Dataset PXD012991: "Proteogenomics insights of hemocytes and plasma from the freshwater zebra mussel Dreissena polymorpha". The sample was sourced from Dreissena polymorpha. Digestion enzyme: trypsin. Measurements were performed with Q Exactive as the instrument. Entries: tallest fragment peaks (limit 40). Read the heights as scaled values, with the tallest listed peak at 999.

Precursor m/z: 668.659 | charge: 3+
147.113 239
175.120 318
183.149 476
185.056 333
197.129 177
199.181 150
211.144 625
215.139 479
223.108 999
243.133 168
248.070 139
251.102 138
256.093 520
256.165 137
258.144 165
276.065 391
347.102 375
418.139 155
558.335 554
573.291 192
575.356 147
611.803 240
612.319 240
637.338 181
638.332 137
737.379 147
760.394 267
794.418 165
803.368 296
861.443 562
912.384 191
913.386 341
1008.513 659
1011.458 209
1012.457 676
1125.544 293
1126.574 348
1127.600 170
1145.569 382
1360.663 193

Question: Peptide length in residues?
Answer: A total of 18 residues.

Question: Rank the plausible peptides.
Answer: DC(+57.02)AALLSQHFTSDGLVNR
Match confidence: 0.99

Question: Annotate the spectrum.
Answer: 175.120 -> y1 +R | 558.335 -> y5 | 760.394 -> y7 +SD | 861.443 -> y8 +T | 1008.513 -> y9 +F | 1145.569 -> y10 +H | 573.291 -> y10++ | 1360.663 -> y12 +SQ | 737.379 -> y13++ +L | 276.065 -> b2 +DC(+57.02) | 347.102 -> b3 +A | 418.139 -> b4 +A | 248.070 -> a2 | 256.165 -> internal AAL

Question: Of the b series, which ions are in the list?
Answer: b2, b3 and b4.